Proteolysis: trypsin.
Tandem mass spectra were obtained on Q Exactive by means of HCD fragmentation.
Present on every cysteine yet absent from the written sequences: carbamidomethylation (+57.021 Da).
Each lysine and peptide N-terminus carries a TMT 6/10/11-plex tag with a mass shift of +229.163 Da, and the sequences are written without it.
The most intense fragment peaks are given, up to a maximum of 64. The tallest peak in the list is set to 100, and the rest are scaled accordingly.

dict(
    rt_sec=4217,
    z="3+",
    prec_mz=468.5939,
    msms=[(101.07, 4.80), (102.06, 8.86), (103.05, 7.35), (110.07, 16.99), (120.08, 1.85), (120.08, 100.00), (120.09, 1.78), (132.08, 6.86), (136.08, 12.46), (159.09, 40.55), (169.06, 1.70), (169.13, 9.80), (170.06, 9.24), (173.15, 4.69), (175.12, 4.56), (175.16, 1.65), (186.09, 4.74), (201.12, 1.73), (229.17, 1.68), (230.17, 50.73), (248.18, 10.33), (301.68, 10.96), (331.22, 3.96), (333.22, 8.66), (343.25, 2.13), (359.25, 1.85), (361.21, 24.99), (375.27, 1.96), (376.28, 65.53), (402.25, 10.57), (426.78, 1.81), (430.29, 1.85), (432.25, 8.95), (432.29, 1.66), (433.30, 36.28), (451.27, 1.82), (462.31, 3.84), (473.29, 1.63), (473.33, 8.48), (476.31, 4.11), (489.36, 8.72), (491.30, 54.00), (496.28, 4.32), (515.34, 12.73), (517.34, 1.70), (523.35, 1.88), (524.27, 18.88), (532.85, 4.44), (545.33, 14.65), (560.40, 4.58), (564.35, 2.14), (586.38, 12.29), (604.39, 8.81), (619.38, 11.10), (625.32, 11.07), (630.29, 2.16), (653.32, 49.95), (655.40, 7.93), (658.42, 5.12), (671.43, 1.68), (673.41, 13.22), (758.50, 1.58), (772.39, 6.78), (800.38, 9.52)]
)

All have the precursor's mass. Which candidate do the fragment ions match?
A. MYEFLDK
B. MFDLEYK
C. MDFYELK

It's A: MYEFLDK.

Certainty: 98%
What each peak is:
* 376.28 = y1+
* 491.30 = y2+
* 604.39 = y3+
* 361.21 = b1+
* 524.27 = b2+
* 653.32 = b3+
* 800.38 = b4+
* 359.25 = y1-NH3+
* 473.29 = y2-H2O+
* 586.38 = y3-H2O+
* 333.22 = a1+
* 496.28 = a2+
* 625.32 = a3+
* 772.39 = a4+
* 102.06 = immonium E
* 120.08 = immonium F
* 136.08 = immonium Y
* 230.17 = tag ion